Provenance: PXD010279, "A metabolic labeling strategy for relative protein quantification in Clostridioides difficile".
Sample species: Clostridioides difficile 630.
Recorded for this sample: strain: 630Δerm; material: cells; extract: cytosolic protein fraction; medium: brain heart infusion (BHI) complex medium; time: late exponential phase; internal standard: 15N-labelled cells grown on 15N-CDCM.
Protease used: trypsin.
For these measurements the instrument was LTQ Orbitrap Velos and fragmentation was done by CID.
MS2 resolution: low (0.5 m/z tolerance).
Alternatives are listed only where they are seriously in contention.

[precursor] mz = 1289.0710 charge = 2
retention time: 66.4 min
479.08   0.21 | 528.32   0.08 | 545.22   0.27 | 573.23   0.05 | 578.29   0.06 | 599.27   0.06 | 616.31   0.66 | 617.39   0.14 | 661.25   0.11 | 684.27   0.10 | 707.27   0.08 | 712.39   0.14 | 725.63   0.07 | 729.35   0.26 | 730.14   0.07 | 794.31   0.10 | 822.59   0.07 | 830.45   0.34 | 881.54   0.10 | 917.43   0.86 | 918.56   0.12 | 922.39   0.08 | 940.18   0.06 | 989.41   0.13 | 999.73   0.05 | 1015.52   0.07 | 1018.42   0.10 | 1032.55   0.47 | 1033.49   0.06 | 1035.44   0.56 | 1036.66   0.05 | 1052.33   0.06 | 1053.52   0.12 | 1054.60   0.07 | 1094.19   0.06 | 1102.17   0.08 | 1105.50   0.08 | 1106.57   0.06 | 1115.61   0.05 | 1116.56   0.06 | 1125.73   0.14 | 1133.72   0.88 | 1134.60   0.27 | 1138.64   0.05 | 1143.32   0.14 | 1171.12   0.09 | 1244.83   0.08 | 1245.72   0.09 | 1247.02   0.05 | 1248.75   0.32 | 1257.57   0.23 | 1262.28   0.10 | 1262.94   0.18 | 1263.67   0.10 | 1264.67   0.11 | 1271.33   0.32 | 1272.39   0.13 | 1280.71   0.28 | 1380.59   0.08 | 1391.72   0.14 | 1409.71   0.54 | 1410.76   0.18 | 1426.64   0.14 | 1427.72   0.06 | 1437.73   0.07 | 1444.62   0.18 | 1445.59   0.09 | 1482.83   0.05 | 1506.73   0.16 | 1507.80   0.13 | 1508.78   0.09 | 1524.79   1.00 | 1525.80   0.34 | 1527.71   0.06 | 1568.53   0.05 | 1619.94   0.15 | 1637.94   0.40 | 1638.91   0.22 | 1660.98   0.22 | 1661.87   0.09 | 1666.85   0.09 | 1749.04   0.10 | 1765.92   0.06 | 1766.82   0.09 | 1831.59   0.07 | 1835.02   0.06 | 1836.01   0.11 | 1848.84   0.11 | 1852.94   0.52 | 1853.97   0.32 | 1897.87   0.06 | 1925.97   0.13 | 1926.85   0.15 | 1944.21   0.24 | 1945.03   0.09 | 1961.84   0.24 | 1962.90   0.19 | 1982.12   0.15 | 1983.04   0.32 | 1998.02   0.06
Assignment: EYGM(ox)VESQIDEFTDSTIANQQR
Certainty: secure, 99%
Other candidates: none
Error: -2.4 ppm
Share of listed intensity explained: 69%
Protein: 4-hydroxybutyrate dehydrogenase (4-hydroxybutanoate:NAD+ oxidoreductase) (4hbD, Q185L3)
Protein positions: 329-350
Measured neutral mass: 2576.127 Da
Fragment assignments: 479.08 [b4-H2O+] | 528.32 [y4-NH3+] | 545.22 [y4+] | 578.29 [b5-H2O+] | 599.27 [y5-NH3+] | 616.31 [y5+] | 617.39 [y5+ iso1] | 707.27 [b6-H2O+] | 712.39 [y6-NH3+] | 729.35 [y6+] | 794.31 [b7-H2O+] | 830.45 [y7+] | 917.43 [y8+] | 918.56 [y8+ iso1] | 922.39 [b8-H2O+] | 940.18 [b8+] | 1015.52 [y9-NH3+] | 1032.55 [y9+] | 1033.49 [y9+ iso1] | 1035.44 [b9-H2O+] | 1053.52 [b9+] | 1054.60 [b9+ iso1] | 1115.61 [y10-H2O+] | 1116.56 [y10-NH3+] | 1133.72 [y10+] | 1134.60 [y10+ iso1] | 1143.32 [y20++] | 1263.67 [y11-NH3+] | 1280.71 [y11+] | 1391.72 [y12-H2O+] | 1409.71 [y12+] | 1410.76 [y12+ iso1] | 1426.64 [b12-H2O+] | 1444.62 [b12+] | 1445.59 [b12+ iso1] | 1506.73 [y13-H2O+] | 1507.80 [y13-H2O+ iso1] | 1524.79 [y13+] | 1525.80 [y13+ iso1] | 1527.71 [b13-H2O+] | 1637.94 [y14+] | 1638.91 [y14+ iso1] | 1765.92 [y15+] | 1831.59 [b16-NH3+] | 1835.02 [y16-H2O+] | 1848.84 [b16+] | 1852.94 [y16+] | 1853.97 [y16+ iso1] | 1961.84 [b17+] | 1962.90 [b17+ iso1] | 1982.12 [y17+]